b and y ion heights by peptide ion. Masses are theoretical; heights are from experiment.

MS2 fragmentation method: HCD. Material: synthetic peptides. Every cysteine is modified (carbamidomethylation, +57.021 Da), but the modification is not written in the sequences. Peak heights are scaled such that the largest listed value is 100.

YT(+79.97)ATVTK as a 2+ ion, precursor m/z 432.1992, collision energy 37
147.113	45	y1
248.160	100	y2
347.229	31	y3
448.277	26	y4
519.314	22	y5

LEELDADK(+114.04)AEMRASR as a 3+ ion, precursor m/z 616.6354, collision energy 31
175.119	2	y1
243.134	26	b2
310.668	2	y5++
372.177	11	b3
410.708	2	y7++
485.261	1	b4
531.777	20	y8++
589.291	9	y9++
620.330	2	y5
624.809	32	y10++
682.323	50	y11++
738.865	46	y12++
793.878	2	b13++
803.386	100	y13++
867.907	36	y14++

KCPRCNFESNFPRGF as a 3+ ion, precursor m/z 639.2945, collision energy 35
166.086	21	y1
223.108	3	y2
238.634	3	y4++
289.133	18	b2
379.209	4	y3
408.684	3	b6++
476.262	38	y4
482.218	4	b7++
546.739	6	b8++
623.330	16	y5
737.373	15	y6
765.849	3	y12++
814.375	100	y13++
816.360	3	b6
824.405	34	y7
894.391	40	y14++
953.448	10	y8
963.429	1	b7
1100.516	1	y9

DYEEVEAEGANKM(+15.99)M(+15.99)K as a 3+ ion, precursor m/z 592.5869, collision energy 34
147.113	25	y1
279.098	100	b2
294.148	25	y2
406.194	17	y7++
408.140	25	b3
441.184	25	y3
470.715	17	y8++
506.234	33	y9++
537.183	8	b4
570.755	42	y10++
620.289	33	y11++
684.810	25	y12++
749.332	25	y13++
811.380	33	y7
940.423	17	y8
1011.460	17	y9

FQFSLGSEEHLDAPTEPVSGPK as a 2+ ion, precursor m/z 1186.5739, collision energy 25
388.219	33	y4
584.340	100	y6
911.483	100	y9
982.520	100	y10
1049.010	67	y20++
1097.547	67	y11
1210.631	33	y12
1275.600	33	b11
1390.627	33	b12
1461.664	67	b13

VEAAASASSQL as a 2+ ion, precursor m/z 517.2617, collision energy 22
132.102	84	y1
229.118	100	b2
260.160	42	y2
300.155	36	b3
347.193	26	y3
371.193	35	b4
434.225	37	y4
442.230	64	b5
505.262	32	y5
529.262	31	b6
592.294	44	y6
600.299	45	b7
663.331	23	y7
687.331	33	b8
734.368	9	y8
774.363	10	b9
805.405	40	y9
902.421	52	b10

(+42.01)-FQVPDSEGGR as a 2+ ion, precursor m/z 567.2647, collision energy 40
175.119	35	y1
232.140	2	y2
289.162	23	y3
318.145	51	b2
359.162	7	y7++
418.204	3	y4
505.237	71	y5
620.263	15	y6
717.316	100	y7
816.385	14	y8
944.443	1	y9

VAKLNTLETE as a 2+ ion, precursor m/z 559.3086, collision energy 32
148.060	64	y1
171.113	14	b2
249.108	100	y2
299.208	6	b3
314.195	6	b6++
412.292	14	b4
526.335	11	b5
627.382	26	b6
740.466	18	b7
869.509	23	b8
947.504	10	y8
1018.542	7	y9

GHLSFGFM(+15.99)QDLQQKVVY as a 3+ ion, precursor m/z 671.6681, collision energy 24
182.081	61	y1
195.088	3	b2
281.150	29	y2
308.172	3	b3
373.685	1	b7++
395.204	4	b4
447.202	10	b8++
508.313	4	y4
511.232	4	b9++
542.272	3	b5
568.745	10	b10++
599.294	3	b6
625.287	4	b11++
634.321	2	y10++
636.372	3	y5
689.316	8	b12++
746.362	8	b7
753.346	19	b13++
764.430	4	y6
809.900	2	y13++
817.393	47	b14++
853.416	5	y14++
866.927	100	b15++
877.514	3	y7
893.397	4	b8
916.462	61	b16++
1021.456	1	b9
1136.483	2	b10
1249.567	2	b11
1377.626	2	b12
1505.684	1	b13